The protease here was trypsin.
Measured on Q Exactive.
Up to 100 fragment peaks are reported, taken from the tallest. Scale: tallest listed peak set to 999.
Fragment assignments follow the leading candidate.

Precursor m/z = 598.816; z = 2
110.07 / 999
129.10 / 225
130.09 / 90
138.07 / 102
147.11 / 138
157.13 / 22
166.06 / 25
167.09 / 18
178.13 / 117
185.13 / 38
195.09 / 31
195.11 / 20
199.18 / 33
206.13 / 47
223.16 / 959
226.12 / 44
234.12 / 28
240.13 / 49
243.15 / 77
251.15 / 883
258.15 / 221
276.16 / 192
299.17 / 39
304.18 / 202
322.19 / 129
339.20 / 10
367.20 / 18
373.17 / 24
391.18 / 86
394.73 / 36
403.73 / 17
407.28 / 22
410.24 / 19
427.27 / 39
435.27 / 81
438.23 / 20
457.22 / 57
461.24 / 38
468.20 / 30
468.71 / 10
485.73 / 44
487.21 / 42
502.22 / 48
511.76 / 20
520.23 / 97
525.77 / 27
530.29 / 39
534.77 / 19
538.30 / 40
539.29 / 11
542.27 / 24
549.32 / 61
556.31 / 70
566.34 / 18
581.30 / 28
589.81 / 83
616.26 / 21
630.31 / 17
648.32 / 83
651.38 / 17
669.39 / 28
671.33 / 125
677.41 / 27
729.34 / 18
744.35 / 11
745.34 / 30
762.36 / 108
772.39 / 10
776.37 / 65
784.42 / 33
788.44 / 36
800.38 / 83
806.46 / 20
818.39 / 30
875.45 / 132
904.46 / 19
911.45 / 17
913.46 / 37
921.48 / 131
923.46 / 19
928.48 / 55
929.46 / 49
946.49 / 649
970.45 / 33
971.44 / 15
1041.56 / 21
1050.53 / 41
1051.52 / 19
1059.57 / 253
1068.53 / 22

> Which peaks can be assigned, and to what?
110.07 imm. H
223.16 a2+
251.15 b2+
946.49 y8+
1059.57 y9+
129.10 y1-H2O+
258.15 y2-H2O+
304.18 b3-H2O+
276.16 y2+
147.11 y1+
875.45 y7+
921.48 b8+
322.19 b3+
762.36 y6+
520.23 y4+
130.09 y1-NH3+
391.18 y3+
589.81 precursor-H2O++
648.32 y5+
435.27 b4+
243.15 int NK
549.32 b5+
928.48 y8-H2O+
929.46 y8-NH3+
502.22 y4-H2O+
487.21 int NKED
1050.53 b9+
299.17 int ALN
530.29 y9++
427.27 int ALNK
185.13 int LA
461.24 b8++
394.73 b7-H2O++
788.44 b7-H2O+
745.34 y6-NH3+
677.41 b6+
525.77 b9++
373.17 y3-H2O+
157.13 int LA-CO
407.28 a4+
1041.56 y9-H2O+
806.46 b7+
904.46 b8-NH3+
403.73 b7++
630.31 y5-H2O+
744.35 y6-H2O+

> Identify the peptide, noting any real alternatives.
HLALNKEDEK
Reliability: confident

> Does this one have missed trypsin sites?
1 (after K6).